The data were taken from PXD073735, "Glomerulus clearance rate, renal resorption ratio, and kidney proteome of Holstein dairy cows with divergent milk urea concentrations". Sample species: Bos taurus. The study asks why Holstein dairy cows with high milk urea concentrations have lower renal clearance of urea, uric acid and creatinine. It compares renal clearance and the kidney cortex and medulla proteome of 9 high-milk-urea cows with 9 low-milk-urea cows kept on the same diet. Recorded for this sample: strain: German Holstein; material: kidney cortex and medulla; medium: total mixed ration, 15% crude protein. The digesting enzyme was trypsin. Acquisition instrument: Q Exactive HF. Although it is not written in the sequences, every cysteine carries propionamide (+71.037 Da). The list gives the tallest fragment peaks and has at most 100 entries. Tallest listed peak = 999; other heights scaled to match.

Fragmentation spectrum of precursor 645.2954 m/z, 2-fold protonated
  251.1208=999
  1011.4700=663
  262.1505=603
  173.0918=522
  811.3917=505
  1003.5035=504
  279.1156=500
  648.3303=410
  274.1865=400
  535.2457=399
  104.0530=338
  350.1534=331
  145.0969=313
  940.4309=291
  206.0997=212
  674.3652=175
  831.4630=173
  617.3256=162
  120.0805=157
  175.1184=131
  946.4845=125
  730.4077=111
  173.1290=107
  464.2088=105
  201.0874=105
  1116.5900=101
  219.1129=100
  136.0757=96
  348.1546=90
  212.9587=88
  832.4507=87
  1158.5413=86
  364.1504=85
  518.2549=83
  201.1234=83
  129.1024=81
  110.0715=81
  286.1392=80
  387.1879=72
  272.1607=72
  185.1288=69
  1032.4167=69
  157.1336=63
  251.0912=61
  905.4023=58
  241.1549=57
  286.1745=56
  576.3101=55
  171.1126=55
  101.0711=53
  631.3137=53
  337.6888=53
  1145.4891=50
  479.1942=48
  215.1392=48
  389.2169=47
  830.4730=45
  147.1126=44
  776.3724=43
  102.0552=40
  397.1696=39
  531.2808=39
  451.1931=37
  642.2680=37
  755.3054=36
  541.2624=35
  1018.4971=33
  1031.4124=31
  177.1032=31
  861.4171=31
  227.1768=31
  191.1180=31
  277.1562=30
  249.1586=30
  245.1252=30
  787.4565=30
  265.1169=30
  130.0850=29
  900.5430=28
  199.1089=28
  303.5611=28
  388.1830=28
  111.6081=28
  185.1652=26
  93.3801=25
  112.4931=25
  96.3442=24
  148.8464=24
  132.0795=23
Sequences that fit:
1) MFAEYLASDSR, very high, 99%
Elemental formula: C56H84N14O19S
Theoretical neutral mass: 1288.5758 Da
Explained intensity: 61%
Backbone bonds with an ion: 9 of 10
Residues whose order the peaks leave open: S8-D9
Assignments:
102.0552  imm. E
104.0530  imm. M
120.0805  imm. F
136.0757  imm. Y
157.1336  internal LA-CO
173.0918  internal AE-CO
175.1184  y1
185.1288  internal LA
191.1180  internal FA-CO
201.0874  internal AE
219.1129  internal FA
245.1252  y2-NH3
249.1586  internal YL-CO
251.1208  a2
262.1505  y2
272.1607  internal LAS
277.1562  internal YL
279.1156  b2
348.1546  internal FAE
350.1534  b3
364.1504  internal AEY
387.1879  internal LASD
464.2088  y4
479.1942  b4
535.2457  y5
648.3303  y6
811.3917  y7
940.4309  y8
1011.4700  y9
1158.5413  y10